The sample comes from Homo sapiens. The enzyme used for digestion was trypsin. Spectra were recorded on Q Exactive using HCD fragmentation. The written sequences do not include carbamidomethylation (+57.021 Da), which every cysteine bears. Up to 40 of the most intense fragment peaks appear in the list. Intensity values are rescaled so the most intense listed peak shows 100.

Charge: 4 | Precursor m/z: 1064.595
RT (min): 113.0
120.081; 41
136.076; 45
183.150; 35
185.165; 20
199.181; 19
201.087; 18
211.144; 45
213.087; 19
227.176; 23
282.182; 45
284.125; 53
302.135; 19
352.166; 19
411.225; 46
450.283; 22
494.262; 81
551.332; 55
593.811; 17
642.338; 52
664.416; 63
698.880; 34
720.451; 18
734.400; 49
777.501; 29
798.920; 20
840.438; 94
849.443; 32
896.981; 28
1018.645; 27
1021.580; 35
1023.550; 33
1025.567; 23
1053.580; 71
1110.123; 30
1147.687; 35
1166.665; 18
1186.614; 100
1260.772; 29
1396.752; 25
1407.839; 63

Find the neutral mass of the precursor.
4254.351 Da = 4 × (m/z − 1.00728).

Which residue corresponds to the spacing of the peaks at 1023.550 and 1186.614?
It works out to 163.064, which fits tyrosine (Y) (residue mass 163.063).

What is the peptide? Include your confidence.
1) VLSLGHISTDYPLAETILLLGFFM[+15.9949]TVFLEQLILTFRK | high, 99%

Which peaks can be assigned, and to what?
120.081 -> imm F | 136.076 -> imm Y | 183.150 -> int(PL-28) | 185.165 -> a2 | 199.181 -> int(IL-28) | 201.087 -> int(AE) | 211.144 -> int(PL) | 227.176 -> int(IL) | 282.182 -> b3-18 | 284.125 -> int(AET-18) | 302.135 -> int(AET) | 352.166 -> int(GFF) | 411.225 -> int(PLAE) | 450.283 -> y3 | 551.332 -> y4 | 593.811 -> b11^2+ | 642.338 -> b12^2+ | 664.416 -> y5 | 698.880 -> b13^2+ | 734.400 -> b14^2+ | 777.501 -> y6 | 798.920 -> b15^2+ | 840.438 -> b16-18^2+ | 849.443 -> b16^2+ | 896.981 -> b17-18^2+ | 1018.645 -> y8 | 1021.580 -> y17-64^2+ | 1023.550 -> b10 | 1053.580 -> y17^2+ | 1110.123 -> y18^2+ | 1147.687 -> y9 | 1166.665 -> y19^2+ | 1186.614 -> b11 | 1260.772 -> y10 | 1396.752 -> b13 | 1407.839 -> y11

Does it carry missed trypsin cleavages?
1, on the C-terminal side of R36.

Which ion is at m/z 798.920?
mz=798.920; ion=b15^2+; description=the first 15 residues (VLSLGHISTDYPLAE), charge 2+

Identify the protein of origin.
Zinc transporter ZIP3 (SLC39A3, Q9BRY0), residues 74 to 110.

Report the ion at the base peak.
m/z 1186.614 represents b11, namely the first 11 residues (VLSLGHISTDY), charge 1+.